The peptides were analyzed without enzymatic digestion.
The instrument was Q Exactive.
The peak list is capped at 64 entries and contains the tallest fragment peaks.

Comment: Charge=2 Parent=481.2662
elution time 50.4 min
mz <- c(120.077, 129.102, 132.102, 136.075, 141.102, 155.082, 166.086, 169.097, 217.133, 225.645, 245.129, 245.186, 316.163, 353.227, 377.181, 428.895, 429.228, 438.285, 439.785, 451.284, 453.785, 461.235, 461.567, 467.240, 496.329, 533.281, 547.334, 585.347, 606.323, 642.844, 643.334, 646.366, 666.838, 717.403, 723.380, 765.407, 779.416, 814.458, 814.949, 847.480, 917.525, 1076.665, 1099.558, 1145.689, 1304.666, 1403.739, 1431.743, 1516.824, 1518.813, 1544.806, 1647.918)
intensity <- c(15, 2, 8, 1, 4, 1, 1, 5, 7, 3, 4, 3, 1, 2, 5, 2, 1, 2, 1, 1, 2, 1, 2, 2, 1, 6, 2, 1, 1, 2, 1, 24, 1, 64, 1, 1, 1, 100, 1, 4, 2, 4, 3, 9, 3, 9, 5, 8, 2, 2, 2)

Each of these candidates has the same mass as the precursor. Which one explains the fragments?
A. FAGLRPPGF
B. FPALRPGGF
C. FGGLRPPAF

Result: B, FPALRPGGF. Looking at matched b and y ions, we get 2 for A, 9 for B and 2 for C.

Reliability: 0.99
Explained peaks:
y(1)	166.086
y(4)	377.181
y(5)	533.281
y(6)	646.366
y(7)	717.403
y(8)	814.458
b(2)	245.129
b(3)	316.163
b(5)	585.347
b(8)-NH3	779.416
a(2)	217.133
PA-CO internal	141.102
PG internal	155.082
PA internal	169.097
PALR internal	438.285